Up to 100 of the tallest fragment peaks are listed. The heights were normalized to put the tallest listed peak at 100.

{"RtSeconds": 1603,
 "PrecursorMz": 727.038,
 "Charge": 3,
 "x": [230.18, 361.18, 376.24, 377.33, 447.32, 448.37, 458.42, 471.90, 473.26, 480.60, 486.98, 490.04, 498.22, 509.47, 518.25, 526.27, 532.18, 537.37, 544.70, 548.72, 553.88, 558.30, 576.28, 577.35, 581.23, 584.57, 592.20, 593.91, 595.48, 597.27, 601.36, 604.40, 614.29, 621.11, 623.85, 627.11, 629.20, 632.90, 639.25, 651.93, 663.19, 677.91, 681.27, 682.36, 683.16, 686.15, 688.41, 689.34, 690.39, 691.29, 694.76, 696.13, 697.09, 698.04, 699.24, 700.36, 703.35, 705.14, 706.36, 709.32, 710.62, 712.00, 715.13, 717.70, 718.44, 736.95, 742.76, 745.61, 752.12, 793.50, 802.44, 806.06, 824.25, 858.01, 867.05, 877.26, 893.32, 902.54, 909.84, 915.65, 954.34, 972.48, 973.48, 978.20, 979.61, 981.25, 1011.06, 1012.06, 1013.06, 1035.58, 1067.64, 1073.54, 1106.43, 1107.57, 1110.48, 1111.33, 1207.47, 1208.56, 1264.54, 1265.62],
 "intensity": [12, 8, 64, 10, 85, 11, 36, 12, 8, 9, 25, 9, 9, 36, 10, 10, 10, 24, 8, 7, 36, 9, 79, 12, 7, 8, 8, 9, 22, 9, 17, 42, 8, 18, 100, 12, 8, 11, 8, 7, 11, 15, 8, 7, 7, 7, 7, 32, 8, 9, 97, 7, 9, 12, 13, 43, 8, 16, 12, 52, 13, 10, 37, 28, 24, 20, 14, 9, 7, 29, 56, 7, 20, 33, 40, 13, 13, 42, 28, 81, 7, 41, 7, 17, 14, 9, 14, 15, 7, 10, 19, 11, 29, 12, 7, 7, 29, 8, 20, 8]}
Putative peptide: (tmt)-ATEDC(cam)ATGATGPELEAK(tmt) (confident, 99%)
Modifications: a TMT 6/10/11-plex tag on the N-terminus, carbamidomethylation on C5 and a TMT 6/10/11-plex tag on K17; Molecular formula: C85[13C]8H153N21[15N]2O34S; Calculated monoisotopic mass: 2178.0880 Da; Explained intensity: 54%; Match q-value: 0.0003; Source protein: Paralemmin-3 (PALM3, A6NDB9); Residues the ladder does not order: A1-A6
Fragment matches: 623.85: b11-H2O++; 447.32: y2; 915.65: y6; 576.28: y3; 376.24: y1; 802.44: b14++; 902.54: b16++; 604.40: b10++; 972.48: y7; 867.05: b15++; 458.42: y6++; 553.88: b9++; 858.01: b15-H2O++; 689.34: y4; 793.50: b14-H2O++; 1106.43: b9; 1207.47: b10; 537.37: y8++; 1264.54: b11; 736.95: b13-H2O++; 601.36: y10++; 877.26: b6; 893.32: b16-H2O++; 1107.57: b9 M+1; 577.35: y3 M+1; 1073.54: y8; 632.90: b11++; 448.37: y2 M+1; 377.33: y1 M+1; 518.25: b8++; 558.30: y3-H2O; 1208.56: b10 M+1; 1265.62: b11 M+1; 544.70: b9-H2O++; 681.27: b12++; 690.39: y4 M+1; 651.93: y11++; 973.48: y7 M+1

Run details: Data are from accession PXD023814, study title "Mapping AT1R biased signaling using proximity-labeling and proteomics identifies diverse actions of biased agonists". Sample from Homo sapiens. Doxycycline-induced AT1R-APEX cells, biotin-phenol/H2O2 labeling, TCA precipitation, streptavidin enrichment, LysC/trypsin on-bead digestion, SL-TMT labeling and pooling, Sep-Pak C18; Orbitrap Fusion / Fusion Lumos LC-MS/MS. Recorded for this sample: material: cells (streptavidin-enriched proximity-labeled proteins); genotype: doxycycline-inducible AT1R-APEX overexpression; extract: biotin-streptavidin enrichment; method: TMT multiplexed labeling, Orbitrap. Digestion protease: trypsin. Precursor fragmentation: CID. Fragment masses are of low resolution, good to about 0.5 m/z.